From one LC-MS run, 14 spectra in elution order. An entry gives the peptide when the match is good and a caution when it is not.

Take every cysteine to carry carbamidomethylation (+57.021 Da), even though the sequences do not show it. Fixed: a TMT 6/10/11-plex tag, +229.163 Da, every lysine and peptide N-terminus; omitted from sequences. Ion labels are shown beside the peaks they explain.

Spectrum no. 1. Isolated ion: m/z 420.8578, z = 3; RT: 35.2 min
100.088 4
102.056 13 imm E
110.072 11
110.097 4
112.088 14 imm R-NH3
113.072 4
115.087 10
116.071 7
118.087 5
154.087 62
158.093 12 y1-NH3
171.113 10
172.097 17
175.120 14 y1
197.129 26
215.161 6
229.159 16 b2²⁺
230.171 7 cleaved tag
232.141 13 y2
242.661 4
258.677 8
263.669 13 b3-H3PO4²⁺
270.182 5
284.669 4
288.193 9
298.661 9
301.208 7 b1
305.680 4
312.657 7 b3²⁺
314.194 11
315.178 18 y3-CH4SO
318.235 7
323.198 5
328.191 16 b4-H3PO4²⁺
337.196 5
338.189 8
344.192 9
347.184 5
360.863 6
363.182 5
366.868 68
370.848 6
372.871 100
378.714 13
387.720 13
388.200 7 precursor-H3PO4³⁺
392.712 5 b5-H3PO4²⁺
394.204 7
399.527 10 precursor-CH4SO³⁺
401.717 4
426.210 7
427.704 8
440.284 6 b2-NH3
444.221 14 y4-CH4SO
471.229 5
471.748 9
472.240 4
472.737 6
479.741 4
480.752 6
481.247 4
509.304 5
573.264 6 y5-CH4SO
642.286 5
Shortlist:
1) ARS(ph)EEM(ox)GR - very strong, 99%
Intensity explained: 27%
Residues the ladder does not order: E4-M6

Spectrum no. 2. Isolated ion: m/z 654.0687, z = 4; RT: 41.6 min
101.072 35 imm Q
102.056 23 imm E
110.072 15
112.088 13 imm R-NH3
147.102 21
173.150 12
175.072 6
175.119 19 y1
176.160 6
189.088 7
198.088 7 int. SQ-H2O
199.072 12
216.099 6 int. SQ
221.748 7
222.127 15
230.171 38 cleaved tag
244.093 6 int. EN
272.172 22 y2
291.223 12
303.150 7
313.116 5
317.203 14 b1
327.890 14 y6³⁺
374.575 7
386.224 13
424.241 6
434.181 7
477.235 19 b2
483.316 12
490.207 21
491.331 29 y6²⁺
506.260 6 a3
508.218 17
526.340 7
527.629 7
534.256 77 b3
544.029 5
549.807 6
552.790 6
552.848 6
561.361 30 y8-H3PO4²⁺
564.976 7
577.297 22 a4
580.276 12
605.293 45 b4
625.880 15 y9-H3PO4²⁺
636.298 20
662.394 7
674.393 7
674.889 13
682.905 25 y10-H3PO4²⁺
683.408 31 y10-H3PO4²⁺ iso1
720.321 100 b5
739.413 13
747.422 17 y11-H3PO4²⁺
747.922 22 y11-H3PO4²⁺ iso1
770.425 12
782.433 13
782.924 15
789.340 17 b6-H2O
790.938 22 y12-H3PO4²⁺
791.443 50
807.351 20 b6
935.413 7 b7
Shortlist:
1) SCGADSQSENEAS(ph)PVKRPR - very strong, 99%
Intensity explained: 63%
Residues the ladder does not order: S8-S13, P14-R17

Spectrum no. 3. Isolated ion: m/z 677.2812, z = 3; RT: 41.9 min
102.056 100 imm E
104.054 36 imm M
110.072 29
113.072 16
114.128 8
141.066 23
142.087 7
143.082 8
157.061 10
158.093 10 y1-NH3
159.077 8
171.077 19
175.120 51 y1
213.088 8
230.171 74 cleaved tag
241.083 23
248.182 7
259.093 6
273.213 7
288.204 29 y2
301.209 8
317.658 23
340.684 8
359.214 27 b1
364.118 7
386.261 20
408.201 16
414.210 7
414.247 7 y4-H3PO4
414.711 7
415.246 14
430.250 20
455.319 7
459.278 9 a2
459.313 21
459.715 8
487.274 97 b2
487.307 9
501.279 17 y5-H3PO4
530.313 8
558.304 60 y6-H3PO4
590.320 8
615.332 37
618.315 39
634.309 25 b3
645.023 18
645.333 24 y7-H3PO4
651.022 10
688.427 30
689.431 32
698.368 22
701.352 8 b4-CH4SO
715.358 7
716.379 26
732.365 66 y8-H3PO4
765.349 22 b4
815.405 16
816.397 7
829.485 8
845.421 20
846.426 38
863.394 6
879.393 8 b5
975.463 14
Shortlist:
1) EQM(ox)MNSSM(ox)SSGSGS(ph)LR - strong, 90%
2) EQM(ox)MNSSM(ox)SSGS(ph)GSLR - very weak, 10%
The fragments leave the site open.
Intensity explained: 49%
Residues the ladder does not order: S6-S14

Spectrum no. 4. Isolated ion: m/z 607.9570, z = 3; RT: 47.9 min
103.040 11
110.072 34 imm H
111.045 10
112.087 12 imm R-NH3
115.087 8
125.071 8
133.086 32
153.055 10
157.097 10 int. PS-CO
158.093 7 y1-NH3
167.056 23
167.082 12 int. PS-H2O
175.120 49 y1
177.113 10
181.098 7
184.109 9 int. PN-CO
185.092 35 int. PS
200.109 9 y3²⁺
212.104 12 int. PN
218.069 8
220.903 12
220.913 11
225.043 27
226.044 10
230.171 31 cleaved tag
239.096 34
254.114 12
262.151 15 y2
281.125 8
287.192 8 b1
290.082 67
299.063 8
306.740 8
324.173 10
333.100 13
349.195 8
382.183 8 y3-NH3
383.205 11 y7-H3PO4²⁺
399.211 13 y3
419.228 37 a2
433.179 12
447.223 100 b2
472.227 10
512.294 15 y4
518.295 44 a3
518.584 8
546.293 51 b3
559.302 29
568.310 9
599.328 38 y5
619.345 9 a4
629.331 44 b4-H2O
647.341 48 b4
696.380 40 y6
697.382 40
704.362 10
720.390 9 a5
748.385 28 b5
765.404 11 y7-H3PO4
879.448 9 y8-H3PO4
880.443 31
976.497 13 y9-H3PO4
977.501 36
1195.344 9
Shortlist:
1) GCVTTPNS(ph)PSLHSR - very strong, 99%
Intensity explained: 58%
Residues the ladder does not order: P6-S8

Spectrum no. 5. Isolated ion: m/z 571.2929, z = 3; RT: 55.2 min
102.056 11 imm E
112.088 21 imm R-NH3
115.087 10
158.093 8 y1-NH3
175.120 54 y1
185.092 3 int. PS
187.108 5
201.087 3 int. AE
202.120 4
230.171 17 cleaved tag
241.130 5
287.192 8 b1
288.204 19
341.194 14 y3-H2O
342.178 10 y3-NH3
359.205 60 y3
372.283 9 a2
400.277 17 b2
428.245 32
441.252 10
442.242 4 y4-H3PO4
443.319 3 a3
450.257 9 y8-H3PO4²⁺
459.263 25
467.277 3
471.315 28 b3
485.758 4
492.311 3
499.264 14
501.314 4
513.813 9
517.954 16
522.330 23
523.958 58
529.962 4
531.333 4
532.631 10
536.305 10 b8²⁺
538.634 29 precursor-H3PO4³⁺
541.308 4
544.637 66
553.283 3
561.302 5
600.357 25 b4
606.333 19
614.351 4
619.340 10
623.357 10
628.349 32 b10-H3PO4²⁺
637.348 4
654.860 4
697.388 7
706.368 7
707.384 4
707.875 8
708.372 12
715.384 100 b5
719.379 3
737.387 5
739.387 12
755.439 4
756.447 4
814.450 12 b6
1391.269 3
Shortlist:
1) GLAEDVTRTT(ph)PSR - strong, 95%
Intensity explained: 52%
Residues the ladder does not order: T7-R8, T9-T10, P11-S12

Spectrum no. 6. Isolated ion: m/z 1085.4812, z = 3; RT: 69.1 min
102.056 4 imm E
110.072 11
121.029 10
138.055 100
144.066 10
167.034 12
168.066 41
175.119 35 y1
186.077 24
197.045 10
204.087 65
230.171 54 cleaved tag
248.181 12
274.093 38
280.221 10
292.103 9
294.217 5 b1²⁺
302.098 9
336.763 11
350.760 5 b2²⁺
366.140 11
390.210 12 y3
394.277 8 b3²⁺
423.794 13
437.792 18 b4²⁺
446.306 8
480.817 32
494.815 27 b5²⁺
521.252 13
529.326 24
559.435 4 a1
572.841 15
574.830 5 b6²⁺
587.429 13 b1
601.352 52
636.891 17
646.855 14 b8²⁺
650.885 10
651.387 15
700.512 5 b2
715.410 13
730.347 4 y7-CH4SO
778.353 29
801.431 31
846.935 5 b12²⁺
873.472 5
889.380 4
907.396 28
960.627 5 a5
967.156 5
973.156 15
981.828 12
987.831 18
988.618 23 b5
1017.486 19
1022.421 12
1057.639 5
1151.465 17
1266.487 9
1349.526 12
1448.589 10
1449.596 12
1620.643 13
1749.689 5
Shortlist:
1) KLSSNCSGVEGDVT(ph)DEDEGAEM(ox)SQR - strong, 85%
Intensity explained: 22%
Residues the ladder does not order: S7-G8, V9-D12, V13-M22, S23-Q24

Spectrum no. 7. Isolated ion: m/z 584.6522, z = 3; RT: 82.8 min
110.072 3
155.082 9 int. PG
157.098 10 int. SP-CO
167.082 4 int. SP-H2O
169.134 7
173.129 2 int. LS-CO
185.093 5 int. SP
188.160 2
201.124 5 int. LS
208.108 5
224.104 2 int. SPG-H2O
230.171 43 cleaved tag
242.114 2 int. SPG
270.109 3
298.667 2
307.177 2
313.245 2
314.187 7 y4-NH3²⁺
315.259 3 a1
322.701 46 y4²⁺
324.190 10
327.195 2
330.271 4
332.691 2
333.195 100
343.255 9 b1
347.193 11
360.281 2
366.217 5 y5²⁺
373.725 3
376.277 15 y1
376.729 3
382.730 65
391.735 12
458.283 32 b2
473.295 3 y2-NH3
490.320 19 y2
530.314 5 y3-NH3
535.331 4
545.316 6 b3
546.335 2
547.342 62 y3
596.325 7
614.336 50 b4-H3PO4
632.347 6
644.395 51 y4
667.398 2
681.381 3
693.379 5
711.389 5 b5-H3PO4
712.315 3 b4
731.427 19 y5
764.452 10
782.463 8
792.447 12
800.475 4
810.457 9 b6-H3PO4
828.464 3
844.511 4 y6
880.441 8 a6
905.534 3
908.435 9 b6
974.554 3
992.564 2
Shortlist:
1) LDSS(ph)PVLSPGNK - very strong, 98%
Intensity explained: 59%
Residues the ladder does not order: P5-V6

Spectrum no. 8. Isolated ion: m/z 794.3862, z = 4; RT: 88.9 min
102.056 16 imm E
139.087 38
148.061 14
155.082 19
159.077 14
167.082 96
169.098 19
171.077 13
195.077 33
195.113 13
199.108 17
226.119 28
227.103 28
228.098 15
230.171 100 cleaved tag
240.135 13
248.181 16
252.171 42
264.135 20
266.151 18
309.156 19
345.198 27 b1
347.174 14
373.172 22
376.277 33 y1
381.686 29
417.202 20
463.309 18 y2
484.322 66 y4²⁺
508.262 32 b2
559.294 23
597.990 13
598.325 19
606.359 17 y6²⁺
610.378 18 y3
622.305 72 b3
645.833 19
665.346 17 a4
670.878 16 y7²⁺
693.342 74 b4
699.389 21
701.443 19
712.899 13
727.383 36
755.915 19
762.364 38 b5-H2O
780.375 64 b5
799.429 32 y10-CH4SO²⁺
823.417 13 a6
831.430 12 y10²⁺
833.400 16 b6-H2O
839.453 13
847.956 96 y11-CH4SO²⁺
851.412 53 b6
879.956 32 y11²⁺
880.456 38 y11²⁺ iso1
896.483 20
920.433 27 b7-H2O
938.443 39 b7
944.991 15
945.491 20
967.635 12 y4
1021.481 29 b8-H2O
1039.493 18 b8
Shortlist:
1) DYNASASTIS(ph)PPSSM(ox)EEDKFSK - very strong, 98%
Intensity explained: 56%
Residues the ladder does not order: I9-P11, S13-M15, E17-D18

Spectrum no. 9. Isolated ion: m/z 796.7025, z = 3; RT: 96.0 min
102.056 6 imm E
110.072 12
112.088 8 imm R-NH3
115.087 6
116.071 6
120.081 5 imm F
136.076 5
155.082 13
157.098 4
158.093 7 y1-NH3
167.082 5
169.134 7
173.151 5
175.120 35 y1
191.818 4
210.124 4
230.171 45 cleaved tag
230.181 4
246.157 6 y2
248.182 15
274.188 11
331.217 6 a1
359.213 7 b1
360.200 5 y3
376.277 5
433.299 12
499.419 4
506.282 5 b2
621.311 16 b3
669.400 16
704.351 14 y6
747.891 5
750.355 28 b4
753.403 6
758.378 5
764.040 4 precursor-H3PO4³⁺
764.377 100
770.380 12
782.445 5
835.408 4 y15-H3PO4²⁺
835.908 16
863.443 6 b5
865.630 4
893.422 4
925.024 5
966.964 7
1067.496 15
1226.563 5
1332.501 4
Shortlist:
1) EFDELS(ph)PSAQRDACLNAR - moderate, 75%
2) EFDELSPS(ph)AQRDACLNAR - very weak, 20%
The fragments leave the site open.

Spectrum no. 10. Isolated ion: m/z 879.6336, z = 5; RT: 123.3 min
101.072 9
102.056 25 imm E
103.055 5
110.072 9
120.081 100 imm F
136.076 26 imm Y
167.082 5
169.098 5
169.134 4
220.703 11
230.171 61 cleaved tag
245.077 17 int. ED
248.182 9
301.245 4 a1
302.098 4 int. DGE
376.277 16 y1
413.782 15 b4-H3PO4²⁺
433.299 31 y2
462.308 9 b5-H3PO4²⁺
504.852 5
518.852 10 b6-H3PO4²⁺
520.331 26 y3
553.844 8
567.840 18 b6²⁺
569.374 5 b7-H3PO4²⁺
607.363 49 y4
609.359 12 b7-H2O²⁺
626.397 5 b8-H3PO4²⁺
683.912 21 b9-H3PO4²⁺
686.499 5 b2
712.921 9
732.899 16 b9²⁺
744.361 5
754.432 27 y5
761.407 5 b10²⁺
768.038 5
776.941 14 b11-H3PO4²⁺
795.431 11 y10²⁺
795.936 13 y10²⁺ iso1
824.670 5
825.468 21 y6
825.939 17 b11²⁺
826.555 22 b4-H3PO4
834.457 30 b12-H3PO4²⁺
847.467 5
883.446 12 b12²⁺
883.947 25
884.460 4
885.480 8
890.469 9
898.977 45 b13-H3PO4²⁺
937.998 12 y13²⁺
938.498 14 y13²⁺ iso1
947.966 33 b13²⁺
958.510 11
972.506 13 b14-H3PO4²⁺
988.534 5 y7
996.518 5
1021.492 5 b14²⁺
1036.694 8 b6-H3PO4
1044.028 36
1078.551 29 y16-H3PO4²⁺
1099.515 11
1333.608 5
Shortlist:
1) VKAS(ph)PITNDGEDEFVPS(ph)DGLDKDEYAFSSGK - very strong, 99%
Intensity explained: 79%
Residues the ladder does not order: V1-K2, A3-I6, T7-D9, V15-D18, G19-D21, K22-E24

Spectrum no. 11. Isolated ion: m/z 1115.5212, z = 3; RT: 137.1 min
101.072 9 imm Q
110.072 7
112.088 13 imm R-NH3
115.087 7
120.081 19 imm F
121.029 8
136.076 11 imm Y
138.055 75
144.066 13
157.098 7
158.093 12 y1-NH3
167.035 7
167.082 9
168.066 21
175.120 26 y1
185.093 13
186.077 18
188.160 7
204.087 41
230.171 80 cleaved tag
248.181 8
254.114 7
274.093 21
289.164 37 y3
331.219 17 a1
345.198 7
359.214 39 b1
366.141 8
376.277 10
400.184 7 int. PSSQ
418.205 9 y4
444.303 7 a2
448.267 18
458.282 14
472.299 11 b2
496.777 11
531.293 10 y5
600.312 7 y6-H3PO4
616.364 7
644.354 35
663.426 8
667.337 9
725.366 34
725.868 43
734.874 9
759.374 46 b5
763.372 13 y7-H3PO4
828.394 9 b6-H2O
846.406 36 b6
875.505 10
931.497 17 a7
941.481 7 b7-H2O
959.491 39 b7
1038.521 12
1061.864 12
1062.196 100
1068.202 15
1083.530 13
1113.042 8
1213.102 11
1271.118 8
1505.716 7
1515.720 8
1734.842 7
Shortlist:
1) ELGDDSLPSSQFLDGM(ox)NYLRYS(ph)LEGGR - strong, 95%
Intensity explained: 41%
Residues the ladder does not order: G3-D5, P8-S22

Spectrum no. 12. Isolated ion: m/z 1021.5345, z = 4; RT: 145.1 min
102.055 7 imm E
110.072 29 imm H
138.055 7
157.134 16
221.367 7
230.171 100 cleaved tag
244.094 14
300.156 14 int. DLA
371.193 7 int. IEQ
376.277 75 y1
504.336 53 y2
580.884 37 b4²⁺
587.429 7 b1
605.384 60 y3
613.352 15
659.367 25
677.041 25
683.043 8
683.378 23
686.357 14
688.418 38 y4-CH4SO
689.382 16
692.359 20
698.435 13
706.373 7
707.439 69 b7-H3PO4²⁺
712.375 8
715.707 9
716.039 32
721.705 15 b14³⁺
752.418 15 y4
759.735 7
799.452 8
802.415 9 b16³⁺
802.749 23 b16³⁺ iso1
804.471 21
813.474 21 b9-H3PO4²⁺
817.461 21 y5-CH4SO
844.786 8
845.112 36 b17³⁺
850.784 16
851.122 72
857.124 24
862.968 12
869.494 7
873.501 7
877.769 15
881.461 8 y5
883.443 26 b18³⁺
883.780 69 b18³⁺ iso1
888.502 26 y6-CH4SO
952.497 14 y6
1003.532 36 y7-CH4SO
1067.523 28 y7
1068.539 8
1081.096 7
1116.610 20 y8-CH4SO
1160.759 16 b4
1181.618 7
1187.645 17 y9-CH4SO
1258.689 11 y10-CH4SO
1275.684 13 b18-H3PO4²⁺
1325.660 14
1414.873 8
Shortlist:
1) KKSEPSS(ph)PDHGSSAIEQDLAALDAEM(ox)TQK - strong, 85%
2) KKSEPS(ph)SPDHGSSAIEQDLAALDAEM(ox)TQK - very weak, 10%
The fragments leave the site open.
Intensity explained: 65%
Residues the ladder does not order: K2-E4, P5-A14, I15-E16, L19-L22

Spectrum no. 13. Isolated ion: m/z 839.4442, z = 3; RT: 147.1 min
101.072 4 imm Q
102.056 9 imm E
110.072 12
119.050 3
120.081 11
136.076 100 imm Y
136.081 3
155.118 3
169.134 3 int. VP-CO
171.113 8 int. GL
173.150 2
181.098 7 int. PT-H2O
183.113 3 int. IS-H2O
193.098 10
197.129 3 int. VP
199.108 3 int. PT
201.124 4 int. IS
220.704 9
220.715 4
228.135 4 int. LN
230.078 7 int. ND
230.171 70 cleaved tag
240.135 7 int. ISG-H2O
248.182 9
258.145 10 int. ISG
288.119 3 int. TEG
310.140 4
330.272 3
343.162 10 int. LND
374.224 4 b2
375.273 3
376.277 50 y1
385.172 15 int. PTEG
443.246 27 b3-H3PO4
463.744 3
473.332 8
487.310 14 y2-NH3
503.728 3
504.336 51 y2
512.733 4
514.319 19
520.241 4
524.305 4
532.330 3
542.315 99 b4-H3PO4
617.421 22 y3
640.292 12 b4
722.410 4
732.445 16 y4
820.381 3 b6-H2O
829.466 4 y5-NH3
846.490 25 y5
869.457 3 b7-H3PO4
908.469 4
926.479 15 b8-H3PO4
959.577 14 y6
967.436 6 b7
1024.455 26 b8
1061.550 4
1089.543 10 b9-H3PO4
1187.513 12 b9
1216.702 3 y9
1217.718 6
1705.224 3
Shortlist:
1) GSS(ph)VPTEGYISGLLNDIQK - very strong, 98%
Intensity explained: 82%
Residues the ladder does not order: G1-S2, S3-V4, P5-E7, S11-L13

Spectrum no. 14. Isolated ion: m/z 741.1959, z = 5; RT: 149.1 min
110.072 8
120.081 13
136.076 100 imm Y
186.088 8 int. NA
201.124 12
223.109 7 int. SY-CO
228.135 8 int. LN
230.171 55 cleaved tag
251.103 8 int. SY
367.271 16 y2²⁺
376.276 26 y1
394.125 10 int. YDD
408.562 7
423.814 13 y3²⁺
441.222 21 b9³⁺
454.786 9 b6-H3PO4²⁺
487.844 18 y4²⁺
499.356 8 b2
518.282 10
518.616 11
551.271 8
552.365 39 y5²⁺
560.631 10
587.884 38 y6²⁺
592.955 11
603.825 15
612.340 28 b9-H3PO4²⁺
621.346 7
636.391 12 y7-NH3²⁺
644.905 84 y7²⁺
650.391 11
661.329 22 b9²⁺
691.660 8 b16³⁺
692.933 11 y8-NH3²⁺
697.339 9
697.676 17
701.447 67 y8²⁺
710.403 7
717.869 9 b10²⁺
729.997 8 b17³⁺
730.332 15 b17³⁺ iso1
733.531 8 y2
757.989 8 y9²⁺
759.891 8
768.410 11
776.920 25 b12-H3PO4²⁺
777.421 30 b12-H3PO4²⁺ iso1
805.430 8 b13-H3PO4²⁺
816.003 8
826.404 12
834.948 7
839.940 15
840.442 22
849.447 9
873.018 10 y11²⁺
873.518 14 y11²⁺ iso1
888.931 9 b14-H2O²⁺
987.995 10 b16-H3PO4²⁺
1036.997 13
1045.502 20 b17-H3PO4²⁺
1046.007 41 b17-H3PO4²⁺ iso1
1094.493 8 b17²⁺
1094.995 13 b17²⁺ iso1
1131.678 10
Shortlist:
1) LRPSRS(ph)AEDLTDGSYDDILNAEQLKK - weak, 50%
2) LRPS(ph)RSAEDLTDGSYDDILNAEQLKK - weak, 45%
The fragments leave the site open.

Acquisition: Species sampled: Mus musculus. Sample details: method: TMT labelled, phosphopeptide enrichment, LC-MS/MS. Digest: trypsin. MS/MS fragmentation: HCD.